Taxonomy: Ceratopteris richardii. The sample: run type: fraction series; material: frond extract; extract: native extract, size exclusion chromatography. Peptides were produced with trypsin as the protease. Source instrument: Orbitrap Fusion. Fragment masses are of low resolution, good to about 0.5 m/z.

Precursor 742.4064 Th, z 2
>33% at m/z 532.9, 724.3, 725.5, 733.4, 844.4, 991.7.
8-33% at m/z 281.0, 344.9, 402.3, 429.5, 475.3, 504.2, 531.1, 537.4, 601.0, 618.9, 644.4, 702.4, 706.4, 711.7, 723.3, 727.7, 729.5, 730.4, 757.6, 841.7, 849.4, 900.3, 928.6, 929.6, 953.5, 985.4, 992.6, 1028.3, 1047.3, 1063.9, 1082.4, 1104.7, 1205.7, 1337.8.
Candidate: DYTLFSLIEGVVK 99%
Modifications: none
Molecular formula: C70H110N14O21
Mass error: +0.8 ppm
Share of listed intensity explained: 38%
Bond coverage: 9 of 12
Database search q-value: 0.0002
Protein: Large ribosomal subunit protein bL27c (KP509_02G065700, A0A8T2V6R3)
Species: Ceratopteris richardii
Observed mass: 1482.798 Da
Stretches of unproven order: D1-Y2, G10-V12
Peaks accounted for:
402.3,y4
475.3,b4-H2O
531.1,y5
644.4,y6
733.4,parent-H2O 2+
757.6,y7
844.4,y8
953.5,b8
991.7,y9
992.6,y9 M+1
1082.4,b9
1104.7,y10
1205.7,y11
1337.8,b12